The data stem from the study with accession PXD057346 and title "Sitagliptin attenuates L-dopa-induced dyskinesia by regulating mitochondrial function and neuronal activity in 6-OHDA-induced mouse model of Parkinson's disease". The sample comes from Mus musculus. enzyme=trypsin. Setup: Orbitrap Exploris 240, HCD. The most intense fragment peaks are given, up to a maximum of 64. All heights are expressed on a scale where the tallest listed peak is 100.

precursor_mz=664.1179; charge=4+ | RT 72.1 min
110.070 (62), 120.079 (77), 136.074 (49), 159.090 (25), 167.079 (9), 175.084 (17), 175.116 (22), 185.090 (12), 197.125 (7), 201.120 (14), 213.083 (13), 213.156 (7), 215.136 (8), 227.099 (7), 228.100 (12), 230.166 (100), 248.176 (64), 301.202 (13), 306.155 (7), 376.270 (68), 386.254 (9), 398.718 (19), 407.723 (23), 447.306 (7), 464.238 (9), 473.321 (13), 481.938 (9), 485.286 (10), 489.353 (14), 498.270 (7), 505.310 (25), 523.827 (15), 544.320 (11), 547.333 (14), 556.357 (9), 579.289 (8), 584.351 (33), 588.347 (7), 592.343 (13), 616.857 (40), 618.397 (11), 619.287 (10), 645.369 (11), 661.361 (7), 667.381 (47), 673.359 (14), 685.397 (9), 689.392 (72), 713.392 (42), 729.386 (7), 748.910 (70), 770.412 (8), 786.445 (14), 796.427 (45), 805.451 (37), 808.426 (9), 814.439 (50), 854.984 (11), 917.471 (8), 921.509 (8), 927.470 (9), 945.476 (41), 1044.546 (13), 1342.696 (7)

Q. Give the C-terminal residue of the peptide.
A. Lysine [K].

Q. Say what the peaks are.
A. 376.270 (y1); 505.310 (y2); 592.343 (y3); 689.392 (y4); 523.827 (y5^2+); 588.347 (y6^2+); 616.857 (y7^2+); 667.381 (y8^2+); 748.910 (y9^2+); 805.451 (y10^2+); 854.984 (y11^2+); 301.202 (b1); 485.286 (b3); 584.351 (b4); 713.392 (b5); 814.439 (b6); 945.476 (b7); 1044.546 (b8); 796.427 (b6-H2O); 927.470 (b7-H2O); 556.357 (a4); 685.397 (a5); 786.445 (a6); 167.079 (int(PS-H2O)); 185.090 (int(PS)); 213.156 (int(VL)); 544.320 (int(GEK(tmt))); 645.369 (int(TGEK(tmt))); 136.074 (imm Y); 230.166 (tag ion)

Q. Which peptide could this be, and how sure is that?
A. (tmt)-APSVETMVLYTGEK(tmt)PSEK(tmt) - secure

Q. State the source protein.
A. Large ribosomal subunit protein bL32m (Mrpl32, Q9DCI9), residues 150 to 167.

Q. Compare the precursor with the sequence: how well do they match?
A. The error is -8.6 ppm, given a calculated m/z of 664.1236.

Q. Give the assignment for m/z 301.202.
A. The m/z 301.202 peak is b1, meaning the first residue (A), charge 1+.

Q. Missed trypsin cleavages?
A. Count: 0.